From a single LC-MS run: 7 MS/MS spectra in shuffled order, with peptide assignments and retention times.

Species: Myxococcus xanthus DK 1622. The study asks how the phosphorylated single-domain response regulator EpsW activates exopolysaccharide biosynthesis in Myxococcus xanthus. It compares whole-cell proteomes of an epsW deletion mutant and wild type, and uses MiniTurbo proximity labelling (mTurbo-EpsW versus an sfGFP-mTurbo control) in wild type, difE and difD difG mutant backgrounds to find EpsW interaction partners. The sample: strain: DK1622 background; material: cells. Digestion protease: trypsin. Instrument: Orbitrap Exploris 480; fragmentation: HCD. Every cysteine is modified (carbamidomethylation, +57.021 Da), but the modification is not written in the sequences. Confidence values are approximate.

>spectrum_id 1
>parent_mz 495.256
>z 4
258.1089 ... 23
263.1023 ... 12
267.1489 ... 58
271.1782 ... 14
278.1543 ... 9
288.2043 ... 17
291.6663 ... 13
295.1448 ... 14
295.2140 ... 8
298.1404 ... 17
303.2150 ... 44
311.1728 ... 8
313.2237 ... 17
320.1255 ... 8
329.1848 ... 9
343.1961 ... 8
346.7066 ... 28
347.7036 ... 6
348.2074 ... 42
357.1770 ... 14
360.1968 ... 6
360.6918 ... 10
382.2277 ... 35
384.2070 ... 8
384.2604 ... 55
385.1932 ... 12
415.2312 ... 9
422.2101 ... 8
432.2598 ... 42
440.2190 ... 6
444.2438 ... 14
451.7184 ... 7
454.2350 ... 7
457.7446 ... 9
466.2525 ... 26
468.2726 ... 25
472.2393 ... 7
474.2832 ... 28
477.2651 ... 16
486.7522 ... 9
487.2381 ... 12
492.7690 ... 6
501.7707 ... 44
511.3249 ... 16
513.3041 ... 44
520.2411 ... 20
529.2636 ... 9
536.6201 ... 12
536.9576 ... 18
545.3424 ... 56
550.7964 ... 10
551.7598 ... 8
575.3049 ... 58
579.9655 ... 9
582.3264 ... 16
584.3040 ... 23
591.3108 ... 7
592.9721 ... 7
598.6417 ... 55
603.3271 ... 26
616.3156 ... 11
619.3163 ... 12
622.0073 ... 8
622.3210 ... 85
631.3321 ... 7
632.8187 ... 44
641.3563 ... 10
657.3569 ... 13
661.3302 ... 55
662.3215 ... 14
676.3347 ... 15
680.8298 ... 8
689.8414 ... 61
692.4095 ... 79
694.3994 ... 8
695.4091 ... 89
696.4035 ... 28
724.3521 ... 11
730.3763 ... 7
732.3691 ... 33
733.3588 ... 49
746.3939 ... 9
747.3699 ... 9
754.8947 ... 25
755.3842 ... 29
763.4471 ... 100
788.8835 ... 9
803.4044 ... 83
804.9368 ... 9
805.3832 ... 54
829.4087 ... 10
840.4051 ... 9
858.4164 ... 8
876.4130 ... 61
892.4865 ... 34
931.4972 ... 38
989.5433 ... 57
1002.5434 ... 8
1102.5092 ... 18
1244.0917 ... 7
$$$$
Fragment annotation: 288.2043 -> y2 +LR | 474.2832 -> y3 +W | 603.3271 -> y4 +E | 732.3691 -> y5 +E | 803.4044 -> y6 +A | 931.4972 -> y7 +K | 466.2525 -> y7++ | 311.1728 -> y7+++ | 1002.5434 -> y8 +A | 501.7707 -> y8++ | 575.3049 -> y9++ +F | 632.8187 -> y10++ +D | 422.2101 -> y10+++ | 661.3302 -> y11++ +G | 689.8414 -> y12++ +G | 733.3588 -> y13++ +S | 313.2237 -> b3 +KAL | 384.2604 -> b4 +A | 513.3041 -> b5 +E | 657.3569 -> b7 +SG | 329.1848 -> b7++ | 829.4087 -> b9 +GD | 271.1782 -> y2-NH3 | 457.7446 -> y7-NH3++ | 492.7690 -> y8-H2O++ | 680.8298 -> y12-H2O++ | 724.3521 -> y13-H2O++ | 788.8835 -> y14-H2O++ | 295.2140 -> b3-H2O | 582.3264 -> b6-H2O | 291.6663 -> b6-H2O++ | 320.1255 -> internal-GDF
Potential peptides:
#1 KALAESGGDFAKAEEWLR (0.99)
RT (min): 25.2

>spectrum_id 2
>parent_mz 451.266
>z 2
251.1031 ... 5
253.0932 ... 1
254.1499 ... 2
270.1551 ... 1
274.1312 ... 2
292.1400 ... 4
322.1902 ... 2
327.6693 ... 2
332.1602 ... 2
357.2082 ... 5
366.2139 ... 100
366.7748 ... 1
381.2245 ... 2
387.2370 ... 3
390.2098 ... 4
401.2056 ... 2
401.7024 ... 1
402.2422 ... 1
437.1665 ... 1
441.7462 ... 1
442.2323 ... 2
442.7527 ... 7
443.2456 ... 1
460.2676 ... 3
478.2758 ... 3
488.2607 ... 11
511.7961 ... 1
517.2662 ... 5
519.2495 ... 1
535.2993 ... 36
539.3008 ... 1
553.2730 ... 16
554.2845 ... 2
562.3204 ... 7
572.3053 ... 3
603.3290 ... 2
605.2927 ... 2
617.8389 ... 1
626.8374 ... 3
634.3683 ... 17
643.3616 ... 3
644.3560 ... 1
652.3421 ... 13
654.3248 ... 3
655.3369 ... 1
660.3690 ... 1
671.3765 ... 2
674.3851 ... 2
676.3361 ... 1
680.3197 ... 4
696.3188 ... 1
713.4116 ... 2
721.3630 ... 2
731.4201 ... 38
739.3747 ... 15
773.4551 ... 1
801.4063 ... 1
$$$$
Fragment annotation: 381.2245 -> y3 +HPK | 478.2758 -> y4 +P | 535.2993 -> y5 +G | 634.3683 -> y6 +V | 731.4201 -> y7 +P | 366.2139 -> y7++ | 460.2676 -> y4-H2O | 442.7527 -> precursor-NH3++ | 254.1499 -> internal-PVG | 292.1400 -> internal-GPH | 488.2607 -> internal-PVGPH
Potential peptides:
#1 GIPVGPHPK (0.99)
Another precursor seems to contribute: YSVYSQR (2+), giving 251.1031 -> b2 | 390.2098 -> y3 | 553.2730 -> y4 | 652.3421 -> y5 | 739.3747 -> y6
RT (min): 12.1

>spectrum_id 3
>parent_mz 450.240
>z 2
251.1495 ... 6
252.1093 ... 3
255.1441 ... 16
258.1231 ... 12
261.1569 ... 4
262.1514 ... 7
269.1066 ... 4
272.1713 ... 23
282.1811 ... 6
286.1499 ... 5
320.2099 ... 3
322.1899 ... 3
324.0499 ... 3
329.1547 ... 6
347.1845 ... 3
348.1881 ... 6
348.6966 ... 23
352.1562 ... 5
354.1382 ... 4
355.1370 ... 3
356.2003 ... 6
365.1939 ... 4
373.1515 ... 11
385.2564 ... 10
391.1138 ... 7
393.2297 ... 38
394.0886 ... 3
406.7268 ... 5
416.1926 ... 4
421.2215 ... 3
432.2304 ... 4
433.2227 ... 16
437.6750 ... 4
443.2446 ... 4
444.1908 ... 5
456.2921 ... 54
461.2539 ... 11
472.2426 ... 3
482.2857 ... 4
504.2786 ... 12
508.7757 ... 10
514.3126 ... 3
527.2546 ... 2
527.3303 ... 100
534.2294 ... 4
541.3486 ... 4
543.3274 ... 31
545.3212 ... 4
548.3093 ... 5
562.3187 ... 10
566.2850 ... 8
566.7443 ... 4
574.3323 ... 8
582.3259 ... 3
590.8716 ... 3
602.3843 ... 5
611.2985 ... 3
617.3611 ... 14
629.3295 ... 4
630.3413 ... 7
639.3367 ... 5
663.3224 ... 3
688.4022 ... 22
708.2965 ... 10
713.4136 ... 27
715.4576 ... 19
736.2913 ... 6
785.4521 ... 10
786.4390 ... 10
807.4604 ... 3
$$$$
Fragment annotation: 272.1713 -> y2 +PR | 385.2564 -> y3 +I | 456.2921 -> y4 +A | 527.3303 -> y5 +A | 713.4136 -> y6 +W | 373.1515 -> b3 +DAW | 444.1908 -> b4 +A | 255.1441 -> y2-NH3 | 348.6966 -> y6-NH3++ | 355.1370 -> b3-H2O | 416.1926 -> a4 | 282.1811 -> internal-AIP
Potential peptides:
#1 DAWAAIPR (0.99)
RT (min): 23.6

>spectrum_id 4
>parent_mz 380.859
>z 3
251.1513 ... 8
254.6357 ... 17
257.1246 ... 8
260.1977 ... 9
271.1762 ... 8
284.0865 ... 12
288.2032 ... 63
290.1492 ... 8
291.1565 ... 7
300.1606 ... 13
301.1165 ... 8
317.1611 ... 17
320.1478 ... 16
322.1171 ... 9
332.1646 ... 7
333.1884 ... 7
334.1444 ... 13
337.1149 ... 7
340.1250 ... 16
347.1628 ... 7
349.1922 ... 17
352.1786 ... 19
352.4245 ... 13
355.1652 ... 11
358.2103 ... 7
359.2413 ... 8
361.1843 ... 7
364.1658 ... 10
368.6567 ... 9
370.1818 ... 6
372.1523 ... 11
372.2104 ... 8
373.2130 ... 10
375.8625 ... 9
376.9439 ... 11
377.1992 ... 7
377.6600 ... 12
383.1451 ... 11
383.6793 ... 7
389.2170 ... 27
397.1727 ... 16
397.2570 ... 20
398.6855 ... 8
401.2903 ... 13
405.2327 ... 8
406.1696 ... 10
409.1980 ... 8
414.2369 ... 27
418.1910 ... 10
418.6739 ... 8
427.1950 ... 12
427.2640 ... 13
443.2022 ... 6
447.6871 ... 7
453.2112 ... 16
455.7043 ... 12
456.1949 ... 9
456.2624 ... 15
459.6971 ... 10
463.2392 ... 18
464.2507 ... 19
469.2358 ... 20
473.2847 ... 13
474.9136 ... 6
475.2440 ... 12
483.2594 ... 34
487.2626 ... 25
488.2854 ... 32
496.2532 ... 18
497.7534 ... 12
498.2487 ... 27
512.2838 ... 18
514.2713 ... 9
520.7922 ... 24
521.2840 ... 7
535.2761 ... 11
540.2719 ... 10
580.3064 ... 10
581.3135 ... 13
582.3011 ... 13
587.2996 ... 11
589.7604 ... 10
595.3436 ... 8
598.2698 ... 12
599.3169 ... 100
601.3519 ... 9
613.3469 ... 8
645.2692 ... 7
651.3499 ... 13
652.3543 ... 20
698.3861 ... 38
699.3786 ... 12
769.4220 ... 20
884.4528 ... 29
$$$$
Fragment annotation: 260.1977 -> y2 +LK | 397.2570 -> y3 +H | 512.2838 -> y4 +D | 599.3169 -> y5 +S | 300.1606 -> y5++ | 698.3861 -> y6 +V | 769.4220 -> y7 +A | 884.4528 -> y8 +D | 257.1246 -> b3 +AGQ | 372.1523 -> b4 +D | 291.1565 -> y5-H2O++ | 497.7534 -> y9-H2O++ | 498.2487 -> y9-NH3++ | 301.1165 -> internal-GQD | 322.1171 -> internal-SDH-H2O | 340.1250 -> internal-SDH | 453.2112 -> internal-SDHL
Potential peptides:
#1 AGQDAVSDHLK (0.99)
Another precursor seems to contribute: KPAADPAVVDR (3+), giving 290.1492 -> y2 | 389.2170 -> y3 | 483.2594 -> b5 | 488.2854 -> y4 | 580.3064 -> b6 | 651.3499 -> b7
RT (min): 10.8

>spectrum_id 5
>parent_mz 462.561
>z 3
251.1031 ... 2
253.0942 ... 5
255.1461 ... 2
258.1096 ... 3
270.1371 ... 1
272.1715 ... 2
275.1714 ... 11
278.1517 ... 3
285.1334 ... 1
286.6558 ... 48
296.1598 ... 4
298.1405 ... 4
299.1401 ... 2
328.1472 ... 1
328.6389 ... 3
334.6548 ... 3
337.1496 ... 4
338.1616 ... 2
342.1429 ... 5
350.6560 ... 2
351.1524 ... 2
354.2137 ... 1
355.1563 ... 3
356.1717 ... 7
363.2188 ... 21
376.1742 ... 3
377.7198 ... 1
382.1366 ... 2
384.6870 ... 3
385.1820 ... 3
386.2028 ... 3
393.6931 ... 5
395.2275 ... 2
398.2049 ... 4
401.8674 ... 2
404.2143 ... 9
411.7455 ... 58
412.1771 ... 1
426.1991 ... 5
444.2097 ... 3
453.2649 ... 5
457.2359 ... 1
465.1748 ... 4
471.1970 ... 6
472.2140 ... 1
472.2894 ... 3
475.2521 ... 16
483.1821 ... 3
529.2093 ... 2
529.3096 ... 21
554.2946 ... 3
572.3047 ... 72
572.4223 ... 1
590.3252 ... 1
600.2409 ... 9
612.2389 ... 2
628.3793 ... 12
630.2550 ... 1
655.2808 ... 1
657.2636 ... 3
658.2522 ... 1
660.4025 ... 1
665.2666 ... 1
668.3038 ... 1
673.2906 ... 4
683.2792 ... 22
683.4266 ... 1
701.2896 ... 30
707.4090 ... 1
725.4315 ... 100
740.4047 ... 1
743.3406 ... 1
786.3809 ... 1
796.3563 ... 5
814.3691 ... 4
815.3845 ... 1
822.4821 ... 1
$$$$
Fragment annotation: 275.1714 -> y3 +GAK | 404.2143 -> y4 +E | 475.2521 -> y5 +A | 572.3047 -> y6 +P | 286.6558 -> y6++ | 356.1717 -> b3 +AFH | 471.1970 -> b4 +D | 600.2409 -> b5 +E | 701.2896 -> b6 +T | 351.1524 -> b6++ | 814.3691 -> b7 +L | 386.2028 -> y4-H2O | 457.2359 -> y5-H2O | 554.2946 -> y6-H2O | 338.1616 -> b3-H2O | 683.2792 -> b6-H2O | 342.1429 -> b6-H2O++ | 796.3563 -> b7-H2O | 673.2906 -> a6 | 786.3809 -> a7 | 253.0942 -> internal-HD | 258.1096 -> internal-AEG | 285.1334 -> internal-FH | 298.1405 -> internal-PAE | 382.1366 -> internal-HDE | 426.1991 -> internal-PAEGA | 483.1821 -> internal-HDET
Potential peptides:
#1 AFHDETLPAEGAK (0.99)
Another precursor seems to contribute: TPPVGTVPR (2+), giving 272.1715 -> y2 | 296.1598 -> b3 | 395.2275 -> b4 | 472.2894 -> y4 | 529.3096 -> y5 | 628.3793 -> y6 | 725.4315 -> y7 | 822.4821 -> y8
RT (min): 14.4

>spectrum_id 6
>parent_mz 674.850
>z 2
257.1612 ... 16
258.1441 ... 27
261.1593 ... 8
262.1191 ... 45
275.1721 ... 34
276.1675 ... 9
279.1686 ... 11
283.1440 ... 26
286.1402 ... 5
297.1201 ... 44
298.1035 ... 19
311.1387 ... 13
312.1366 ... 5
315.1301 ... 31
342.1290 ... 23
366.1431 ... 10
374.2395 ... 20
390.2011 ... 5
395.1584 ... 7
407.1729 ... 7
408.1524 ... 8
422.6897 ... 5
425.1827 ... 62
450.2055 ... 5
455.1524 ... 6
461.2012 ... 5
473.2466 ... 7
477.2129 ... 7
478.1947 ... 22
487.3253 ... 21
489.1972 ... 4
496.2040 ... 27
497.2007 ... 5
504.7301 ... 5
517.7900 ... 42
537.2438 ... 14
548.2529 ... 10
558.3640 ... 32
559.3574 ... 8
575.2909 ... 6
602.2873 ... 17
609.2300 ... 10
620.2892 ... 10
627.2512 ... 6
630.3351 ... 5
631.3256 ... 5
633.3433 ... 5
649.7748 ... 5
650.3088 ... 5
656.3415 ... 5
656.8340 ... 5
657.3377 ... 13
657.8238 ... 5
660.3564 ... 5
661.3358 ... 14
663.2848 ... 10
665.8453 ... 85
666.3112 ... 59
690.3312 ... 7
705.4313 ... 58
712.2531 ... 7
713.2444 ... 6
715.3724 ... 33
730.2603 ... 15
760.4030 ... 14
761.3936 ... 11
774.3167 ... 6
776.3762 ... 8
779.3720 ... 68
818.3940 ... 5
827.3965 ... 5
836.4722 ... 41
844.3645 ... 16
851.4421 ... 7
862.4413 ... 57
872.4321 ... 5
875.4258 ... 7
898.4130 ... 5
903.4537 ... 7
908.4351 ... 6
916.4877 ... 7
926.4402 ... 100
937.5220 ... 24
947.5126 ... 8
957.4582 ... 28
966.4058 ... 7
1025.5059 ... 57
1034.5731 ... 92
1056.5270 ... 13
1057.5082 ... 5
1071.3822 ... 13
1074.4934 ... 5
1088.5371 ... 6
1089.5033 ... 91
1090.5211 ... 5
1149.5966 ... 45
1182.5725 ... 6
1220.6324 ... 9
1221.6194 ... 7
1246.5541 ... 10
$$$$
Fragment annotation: 275.1721 -> y2 +QK | 374.2395 -> y3 +V | 487.3253 -> y4 +L | 558.3640 -> y5 +A | 705.4313 -> y6 +F | 836.4722 -> y7 +M | 937.5220 -> y8 +T | 1034.5731 -> y9 +P | 517.7900 -> y9++ | 1149.5966 -> y10 +D | 1220.6324 -> y11 +A | 315.1301 -> b3 +QAD | 257.1612 -> y2-H2O | 258.1441 -> y2-NH3 | 297.1201 -> b3-H2O | 298.1035 -> b3-NH3 | 395.1584 -> b4-NH3 | 496.2040 -> b5-NH3 | 627.2512 -> b6-NH3 | 774.3167 -> b7-NH3 | 844.3645 -> b8-H2O | 957.4582 -> b9-H2O | 1056.5270 -> b10-H2O | 1057.5082 -> b10-NH3 | 665.8453 -> precursor-H2O++ | 548.2529 -> internal-PTMFA | 661.3358 -> internal-PTMFAL
Potential peptides:
#1 QADPTMFALVQK (0.99)
Another precursor seems to contribute: NFYFLEM(ox)NTR (2+), giving 262.1191 -> b2 | 276.1675 -> y2 | 425.1827 -> b3 | 537.2438 -> y4 | 779.3720 -> y6 | 926.4402 -> y7 | 1089.5033 -> y8
RT (min): 28.1

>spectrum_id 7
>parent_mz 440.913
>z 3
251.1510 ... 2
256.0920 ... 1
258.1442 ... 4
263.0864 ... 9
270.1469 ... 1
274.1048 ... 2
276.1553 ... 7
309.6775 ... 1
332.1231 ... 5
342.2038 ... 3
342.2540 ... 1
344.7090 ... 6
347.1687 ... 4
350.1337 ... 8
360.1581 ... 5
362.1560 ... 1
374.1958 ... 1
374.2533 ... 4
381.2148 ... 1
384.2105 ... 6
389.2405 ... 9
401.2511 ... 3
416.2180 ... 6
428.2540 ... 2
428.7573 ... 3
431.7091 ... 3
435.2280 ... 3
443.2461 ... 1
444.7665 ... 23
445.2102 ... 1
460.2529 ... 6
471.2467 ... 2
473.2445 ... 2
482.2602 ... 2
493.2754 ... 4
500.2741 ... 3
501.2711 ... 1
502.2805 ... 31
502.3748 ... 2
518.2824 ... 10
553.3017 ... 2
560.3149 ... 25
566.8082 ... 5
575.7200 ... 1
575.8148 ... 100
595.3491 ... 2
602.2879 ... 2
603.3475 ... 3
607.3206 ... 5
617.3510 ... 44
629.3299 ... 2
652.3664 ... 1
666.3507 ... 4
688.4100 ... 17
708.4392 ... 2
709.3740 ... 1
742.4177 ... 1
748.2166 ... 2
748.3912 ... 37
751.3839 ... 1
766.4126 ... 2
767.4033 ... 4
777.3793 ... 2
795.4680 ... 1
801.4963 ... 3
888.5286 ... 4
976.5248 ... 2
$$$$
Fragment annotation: 374.2533 -> y3 +AKR | 560.3149 -> y5 +GE | 688.4100 -> y6 +K | 344.7090 -> y6++ | 801.4963 -> y7 +I | 401.2511 -> y7++ | 888.5286 -> y8 +S | 444.7665 -> y8++ | 502.2805 -> y9++ +D | 575.8148 -> y10++ +F | 384.2105 -> y10+++ | 381.2148 -> b7++ | 493.2754 -> y9-H2O++ | 566.8082 -> y10-H2O++ | 332.1231 -> internal-FDS-H2O | 350.1337 -> internal-FDS | 428.2540 -> internal-IKGE
Potential peptides:
#1 GIFDSIKGEAKR (0.99)
Another precursor seems to contribute: MMVELEK (2+), giving 263.0864 -> b2 | 276.1553 -> y2 | 362.1560 -> b3 | 389.2405 -> y3 | 518.2824 -> y4 | 617.3510 -> y5 | 748.3912 -> y6
RT (min): 19.5